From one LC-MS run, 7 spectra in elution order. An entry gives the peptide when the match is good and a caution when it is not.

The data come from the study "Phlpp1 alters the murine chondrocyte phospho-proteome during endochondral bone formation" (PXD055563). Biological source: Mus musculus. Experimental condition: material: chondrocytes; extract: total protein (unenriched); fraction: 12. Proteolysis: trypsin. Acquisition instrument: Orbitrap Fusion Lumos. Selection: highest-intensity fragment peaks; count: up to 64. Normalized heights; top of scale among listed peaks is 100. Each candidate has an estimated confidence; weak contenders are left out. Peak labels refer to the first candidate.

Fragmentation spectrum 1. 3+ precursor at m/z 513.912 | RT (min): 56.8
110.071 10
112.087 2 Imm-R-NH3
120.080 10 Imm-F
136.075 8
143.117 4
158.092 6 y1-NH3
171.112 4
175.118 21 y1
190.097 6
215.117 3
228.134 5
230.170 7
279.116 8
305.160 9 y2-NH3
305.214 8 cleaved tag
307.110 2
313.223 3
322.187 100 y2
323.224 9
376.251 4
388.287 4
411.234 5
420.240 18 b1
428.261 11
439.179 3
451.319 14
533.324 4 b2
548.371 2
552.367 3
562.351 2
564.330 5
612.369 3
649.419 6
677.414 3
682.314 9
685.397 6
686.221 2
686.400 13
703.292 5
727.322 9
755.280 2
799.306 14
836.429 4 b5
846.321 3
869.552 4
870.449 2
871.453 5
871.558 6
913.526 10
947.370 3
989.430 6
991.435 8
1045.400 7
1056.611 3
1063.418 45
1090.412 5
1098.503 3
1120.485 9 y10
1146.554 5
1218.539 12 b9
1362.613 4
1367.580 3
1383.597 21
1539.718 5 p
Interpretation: (+304.21)-DITSDTSGDFR, carrying a sodium ion in place of a proton (+21.982 Da) at an undetermined site
Confidence: 90%
Organism: Mus musculus

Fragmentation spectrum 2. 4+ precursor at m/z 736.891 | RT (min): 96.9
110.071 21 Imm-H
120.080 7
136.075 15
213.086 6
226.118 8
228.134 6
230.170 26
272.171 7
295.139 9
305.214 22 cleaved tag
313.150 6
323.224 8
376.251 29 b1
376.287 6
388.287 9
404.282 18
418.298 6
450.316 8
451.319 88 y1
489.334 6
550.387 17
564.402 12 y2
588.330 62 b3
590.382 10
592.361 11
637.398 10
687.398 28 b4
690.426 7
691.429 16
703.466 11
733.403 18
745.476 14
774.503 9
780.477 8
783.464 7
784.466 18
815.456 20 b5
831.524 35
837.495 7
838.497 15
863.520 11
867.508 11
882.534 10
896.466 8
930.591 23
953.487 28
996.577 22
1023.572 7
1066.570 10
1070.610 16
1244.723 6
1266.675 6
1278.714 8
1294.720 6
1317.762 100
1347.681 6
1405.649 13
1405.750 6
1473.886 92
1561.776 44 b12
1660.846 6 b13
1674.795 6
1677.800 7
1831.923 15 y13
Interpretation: (+304.21)-APDVQLNAPDVDVHGPEWNLK(+304.21) + a sodium ion in place of a proton (+21.982 Da) (site open)
Confidence: 40%

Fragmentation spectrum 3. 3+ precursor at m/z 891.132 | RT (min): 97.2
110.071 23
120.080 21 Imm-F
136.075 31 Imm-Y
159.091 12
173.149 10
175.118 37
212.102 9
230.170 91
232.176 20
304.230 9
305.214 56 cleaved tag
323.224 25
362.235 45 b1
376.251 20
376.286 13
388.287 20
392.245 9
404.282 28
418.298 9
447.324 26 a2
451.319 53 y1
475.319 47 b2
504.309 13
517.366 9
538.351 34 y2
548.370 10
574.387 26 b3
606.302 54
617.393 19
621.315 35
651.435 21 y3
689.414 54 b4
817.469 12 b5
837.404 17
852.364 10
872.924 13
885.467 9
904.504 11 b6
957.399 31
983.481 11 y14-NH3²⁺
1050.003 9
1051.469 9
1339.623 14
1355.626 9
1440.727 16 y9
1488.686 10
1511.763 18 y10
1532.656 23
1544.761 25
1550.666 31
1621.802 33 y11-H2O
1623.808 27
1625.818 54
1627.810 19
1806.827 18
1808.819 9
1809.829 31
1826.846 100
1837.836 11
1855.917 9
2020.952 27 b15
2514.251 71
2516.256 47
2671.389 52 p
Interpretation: (+304.21)-GIVDQSQQAYQEAFEISK(+304.21) and a sodium ion in place of a proton (+21.982 Da), position not fixed by the fragments
Confidence: 90%
Organism: Mus musculus

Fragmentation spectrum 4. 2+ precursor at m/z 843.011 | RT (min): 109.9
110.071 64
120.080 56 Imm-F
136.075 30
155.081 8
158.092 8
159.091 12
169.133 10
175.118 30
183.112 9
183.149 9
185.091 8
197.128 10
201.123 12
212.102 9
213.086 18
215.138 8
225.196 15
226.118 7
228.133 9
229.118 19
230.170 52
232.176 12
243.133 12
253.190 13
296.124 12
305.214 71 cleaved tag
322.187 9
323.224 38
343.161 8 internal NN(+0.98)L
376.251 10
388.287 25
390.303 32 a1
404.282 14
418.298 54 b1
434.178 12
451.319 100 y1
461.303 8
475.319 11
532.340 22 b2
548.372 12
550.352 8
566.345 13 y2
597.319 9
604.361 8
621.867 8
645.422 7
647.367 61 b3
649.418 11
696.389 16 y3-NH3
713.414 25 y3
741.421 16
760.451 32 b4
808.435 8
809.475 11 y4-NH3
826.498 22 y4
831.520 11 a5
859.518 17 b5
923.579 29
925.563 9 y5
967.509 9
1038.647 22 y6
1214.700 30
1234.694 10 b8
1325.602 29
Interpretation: (+304.21)-LNN(+0.98)LVLFDK(+304.21)
Confidence: 99%
Share of listed intensity explained: 45%; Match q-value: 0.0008; Organism: Mus musculus

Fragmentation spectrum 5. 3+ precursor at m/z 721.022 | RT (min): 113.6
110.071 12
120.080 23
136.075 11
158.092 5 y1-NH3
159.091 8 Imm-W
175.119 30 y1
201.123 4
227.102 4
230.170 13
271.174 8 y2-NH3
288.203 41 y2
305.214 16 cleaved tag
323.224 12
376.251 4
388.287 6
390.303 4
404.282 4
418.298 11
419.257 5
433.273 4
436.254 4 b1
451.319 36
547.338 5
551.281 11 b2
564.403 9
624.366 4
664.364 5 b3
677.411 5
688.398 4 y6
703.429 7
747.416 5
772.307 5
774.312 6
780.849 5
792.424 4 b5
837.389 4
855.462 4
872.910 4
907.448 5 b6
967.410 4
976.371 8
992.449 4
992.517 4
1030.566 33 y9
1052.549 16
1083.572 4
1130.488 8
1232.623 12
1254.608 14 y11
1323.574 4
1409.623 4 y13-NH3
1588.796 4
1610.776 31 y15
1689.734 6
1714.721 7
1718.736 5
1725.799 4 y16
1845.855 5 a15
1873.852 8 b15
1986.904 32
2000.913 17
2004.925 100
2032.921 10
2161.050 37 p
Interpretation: (+304.21)-MDLAGDSDGWVSLAELR plus a sodium ion in place of a proton (+21.982 Da), site not determined
Confidence: 90%
Organism: Mus musculus

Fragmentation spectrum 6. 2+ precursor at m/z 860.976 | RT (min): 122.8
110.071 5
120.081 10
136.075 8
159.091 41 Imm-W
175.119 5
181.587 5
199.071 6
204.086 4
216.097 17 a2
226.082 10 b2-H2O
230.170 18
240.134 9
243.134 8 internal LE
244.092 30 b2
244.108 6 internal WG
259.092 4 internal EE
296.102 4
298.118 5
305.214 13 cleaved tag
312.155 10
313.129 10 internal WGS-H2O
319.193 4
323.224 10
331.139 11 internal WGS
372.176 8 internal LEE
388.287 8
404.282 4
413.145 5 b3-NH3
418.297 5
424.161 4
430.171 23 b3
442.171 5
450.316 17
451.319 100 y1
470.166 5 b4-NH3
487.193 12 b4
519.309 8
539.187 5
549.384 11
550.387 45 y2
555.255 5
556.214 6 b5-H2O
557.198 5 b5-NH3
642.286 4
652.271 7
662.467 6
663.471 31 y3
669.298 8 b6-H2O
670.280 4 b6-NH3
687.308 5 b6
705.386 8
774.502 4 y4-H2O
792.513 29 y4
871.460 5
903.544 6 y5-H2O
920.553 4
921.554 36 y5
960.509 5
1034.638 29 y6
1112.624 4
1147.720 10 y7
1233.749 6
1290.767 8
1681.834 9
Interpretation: NEWGSLLEELVK(+304.21)
Confidence: 99%
Share of listed intensity explained: 68%; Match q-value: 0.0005; Organism: Mus musculus

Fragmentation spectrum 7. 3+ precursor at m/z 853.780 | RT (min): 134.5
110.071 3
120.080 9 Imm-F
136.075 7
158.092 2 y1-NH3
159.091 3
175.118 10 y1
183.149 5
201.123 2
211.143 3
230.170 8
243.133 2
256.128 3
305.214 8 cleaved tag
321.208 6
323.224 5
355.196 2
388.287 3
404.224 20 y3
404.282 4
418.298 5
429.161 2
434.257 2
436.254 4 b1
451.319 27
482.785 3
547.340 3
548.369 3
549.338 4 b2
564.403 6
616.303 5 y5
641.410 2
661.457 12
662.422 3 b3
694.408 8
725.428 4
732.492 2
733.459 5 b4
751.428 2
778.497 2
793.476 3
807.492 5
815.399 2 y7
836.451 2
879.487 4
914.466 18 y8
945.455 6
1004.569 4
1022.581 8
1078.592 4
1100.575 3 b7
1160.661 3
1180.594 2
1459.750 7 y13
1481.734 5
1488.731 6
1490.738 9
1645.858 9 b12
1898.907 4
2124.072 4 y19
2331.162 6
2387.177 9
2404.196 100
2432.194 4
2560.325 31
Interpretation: (+304.21)-MLIAMVDVIFADVAQPDQTR and a sodium ion in place of a proton (+21.982 Da), position not fixed by the fragments
Confidence: 90%
Organism: Mus musculus